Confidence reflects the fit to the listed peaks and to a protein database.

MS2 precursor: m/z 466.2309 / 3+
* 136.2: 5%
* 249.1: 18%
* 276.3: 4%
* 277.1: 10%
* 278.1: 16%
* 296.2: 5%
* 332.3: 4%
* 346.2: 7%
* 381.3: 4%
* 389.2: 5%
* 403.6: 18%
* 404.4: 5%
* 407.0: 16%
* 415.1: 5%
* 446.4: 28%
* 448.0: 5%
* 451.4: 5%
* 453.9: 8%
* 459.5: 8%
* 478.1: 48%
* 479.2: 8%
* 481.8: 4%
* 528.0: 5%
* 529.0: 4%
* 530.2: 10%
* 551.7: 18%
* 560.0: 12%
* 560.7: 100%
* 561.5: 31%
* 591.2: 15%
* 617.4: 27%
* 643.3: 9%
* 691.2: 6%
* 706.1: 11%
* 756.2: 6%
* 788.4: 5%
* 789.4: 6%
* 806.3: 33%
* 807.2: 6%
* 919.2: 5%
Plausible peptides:
#1 YIREEDLAEMK (99%)
Mods: none
Chemical formula: C60H97N15O21S
Calculated mass: 1395.6704 Da
Precursor error: +0.3 ppm
Intensity explained: 49%
Backbone bonds with an ion: 7 of 10
Residues whose order the peaks leave open: R3-E5, M10-K11
Assignments:
* 136.2: 5% "none"
* 249.1: 18% "a(2)"
* 276.3: 4% "none"
* 277.1: 10% "b(2)"
* 278.1: 16% "y(2)"
* 296.2: 5% "y(5) 2+"
* 332.3: 4% "none"
* 346.2: 7% "b(5) 2+"
* 381.3: 4% "none"
* 389.2: 5% "none"
* 403.6: 18% "b(6) 2+"
* 404.4: 5% "none"
* 407.0: 16% "y(3)"
* 415.1: 5% "b(3)-H2O"
* 446.4: 28% "none"
* 448.0: 5% "none"
* 451.4: 5% "none"
* 453.9: 8% "none"
* 459.5: 8% "none"
* 478.1: 48% "y(4)"
* 479.2: 8% "y(4) isotope"
* 481.8: 4% "none"
* 528.0: 5% "none"
* 529.0: 4% "none"
* 530.2: 10% "none"
* 551.7: 18% "none"
* 560.0: 12% "b(9) 2+"
* 560.7: 100% "none"
* 561.5: 31% "none"
* 591.2: 15% "y(5)"
* 617.4: 27% "y(10) 2+"
* 643.3: 9% "none"
* 691.2: 6% "b(5)"
* 706.1: 11% "y(6)"
* 756.2: 6% "none"
* 788.4: 5% "none"
* 789.4: 6% "none"
* 806.3: 33% "b(6)"
* 807.2: 6% "b(6) isotope"
* 919.2: 5% "b(7)"

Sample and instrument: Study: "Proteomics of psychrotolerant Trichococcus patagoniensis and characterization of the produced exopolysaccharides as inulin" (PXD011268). Sample: Trichococcus patagoniensis. Recorded for this sample: strain: DSM 18806T; material: cells; treatment: growth at 30 °C; extract: French press lysate, in-gel tryptic digest; fraction: gel slice a. The protein sample was treated with trypsin for digestion. Note that the data were acquired on LTQ Orbitrap with CID fragmentation. Fragments were measured at unit resolution, so match them within 0.5 m/z.